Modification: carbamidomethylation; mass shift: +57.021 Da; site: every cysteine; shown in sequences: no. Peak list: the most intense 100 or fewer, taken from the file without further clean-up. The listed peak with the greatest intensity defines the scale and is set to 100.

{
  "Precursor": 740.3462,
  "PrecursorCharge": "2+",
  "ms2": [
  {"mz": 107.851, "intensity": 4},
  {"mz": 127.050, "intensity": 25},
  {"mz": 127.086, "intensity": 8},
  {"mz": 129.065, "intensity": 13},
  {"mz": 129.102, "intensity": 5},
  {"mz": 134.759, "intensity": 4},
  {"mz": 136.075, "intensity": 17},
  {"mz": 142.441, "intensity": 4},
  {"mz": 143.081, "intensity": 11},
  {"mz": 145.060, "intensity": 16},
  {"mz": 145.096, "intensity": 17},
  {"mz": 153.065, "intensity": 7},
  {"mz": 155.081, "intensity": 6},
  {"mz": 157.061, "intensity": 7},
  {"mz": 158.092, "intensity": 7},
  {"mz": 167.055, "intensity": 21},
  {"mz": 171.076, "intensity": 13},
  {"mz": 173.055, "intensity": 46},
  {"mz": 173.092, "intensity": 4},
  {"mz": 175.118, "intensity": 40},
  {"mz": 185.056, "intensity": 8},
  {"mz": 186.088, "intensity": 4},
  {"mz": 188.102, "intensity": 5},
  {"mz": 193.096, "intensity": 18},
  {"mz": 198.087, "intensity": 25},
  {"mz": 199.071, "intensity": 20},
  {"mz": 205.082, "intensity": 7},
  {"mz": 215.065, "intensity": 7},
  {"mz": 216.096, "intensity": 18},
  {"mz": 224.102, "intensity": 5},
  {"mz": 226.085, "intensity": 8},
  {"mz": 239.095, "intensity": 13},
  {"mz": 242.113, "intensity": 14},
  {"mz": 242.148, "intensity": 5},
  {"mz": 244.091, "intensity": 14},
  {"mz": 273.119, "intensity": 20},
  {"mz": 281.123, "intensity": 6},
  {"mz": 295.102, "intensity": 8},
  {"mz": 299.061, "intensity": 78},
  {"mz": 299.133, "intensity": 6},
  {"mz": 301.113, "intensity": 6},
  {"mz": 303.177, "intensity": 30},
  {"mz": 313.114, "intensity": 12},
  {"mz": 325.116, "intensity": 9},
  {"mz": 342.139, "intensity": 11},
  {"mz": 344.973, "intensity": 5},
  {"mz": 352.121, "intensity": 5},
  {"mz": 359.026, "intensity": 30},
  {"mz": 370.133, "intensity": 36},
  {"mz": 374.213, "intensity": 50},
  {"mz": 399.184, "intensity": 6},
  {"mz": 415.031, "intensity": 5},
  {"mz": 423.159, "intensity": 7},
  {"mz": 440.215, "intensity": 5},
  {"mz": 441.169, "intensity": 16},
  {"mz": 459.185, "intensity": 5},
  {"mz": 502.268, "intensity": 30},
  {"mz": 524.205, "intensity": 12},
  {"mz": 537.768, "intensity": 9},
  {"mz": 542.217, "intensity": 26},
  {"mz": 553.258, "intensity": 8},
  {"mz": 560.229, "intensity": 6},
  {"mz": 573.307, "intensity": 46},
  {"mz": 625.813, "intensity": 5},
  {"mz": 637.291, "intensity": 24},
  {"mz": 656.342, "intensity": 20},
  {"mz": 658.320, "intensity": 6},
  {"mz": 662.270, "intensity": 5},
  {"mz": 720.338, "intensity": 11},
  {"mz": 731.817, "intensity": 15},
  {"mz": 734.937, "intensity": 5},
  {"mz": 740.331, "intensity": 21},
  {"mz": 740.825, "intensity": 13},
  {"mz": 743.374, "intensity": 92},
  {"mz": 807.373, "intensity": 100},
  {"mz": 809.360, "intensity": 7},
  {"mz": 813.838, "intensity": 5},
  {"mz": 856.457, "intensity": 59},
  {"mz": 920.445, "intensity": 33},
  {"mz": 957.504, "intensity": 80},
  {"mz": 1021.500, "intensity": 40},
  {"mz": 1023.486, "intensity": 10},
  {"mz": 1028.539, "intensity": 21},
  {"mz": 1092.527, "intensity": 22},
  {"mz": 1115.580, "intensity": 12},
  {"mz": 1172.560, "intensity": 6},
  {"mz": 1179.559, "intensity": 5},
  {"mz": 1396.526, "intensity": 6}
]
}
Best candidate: N(+0.98)GAGSATLSM(+15.99)AQAGAR (confidence 0.99)
PTMs: deamidation on N1 and oxidation on M10
Theoretical neutral mass: 1478.6784 Da
Mass error: -0.3 ppm
Backbone bonds with an ion: 13 of 15
Order not fixed by the main ion series: N1-G2, G14-A15
Fragment ions: 129.07 [internal GA], 145.06 [a2], 145.10 [internal AT-CO], 155.08 [internal AT-H2O], 158.09 [y1-NH3], 173.06 [b2], 173.09 [internal AT], 175.12 [y1], 186.09 [internal GAG], 216.10 [a3], 226.09 [b3-H2O], 244.09 [b3], 273.12 [a4], 301.11 [b4], 303.18 [y3], 370.13 [b5-H2O], 374.21 [y4], 441.17 [b6-H2O], 459.19 [b6], 502.27 [y5], 537.77 [y11-H2O 2+], 542.22 [b7-H2O], 560.23 [b7], 573.31 [y6], 656.34 [y7-CH4SO], 720.34 [y7], 731.82 [parent-NH3 2+], 743.37 [y8-CH4SO], 807.37 [y8], 856.46 [y9-CH4SO], 920.45 [y9], 957.50 [y10-CH4SO], 1021.50 [y10], 1028.54 [y11-CH4SO], 1092.53 [y11], 1115.58 [y12-CH4SO], 1179.56 [y12]

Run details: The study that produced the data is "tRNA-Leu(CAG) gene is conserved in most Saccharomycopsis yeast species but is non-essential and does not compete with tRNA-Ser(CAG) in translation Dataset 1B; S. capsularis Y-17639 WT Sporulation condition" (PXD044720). Organism: Saccharomycopsis capsularis. The sample: strain: Y-17639; genotype: wild type; material: cells; medium: YM agar; time: 24 days; condition: sporulation. Protease for the digest: trypsin. Mass spectrometer used: Q Exactive. Charge deconvolution was applied to those fragments whose charge was readable.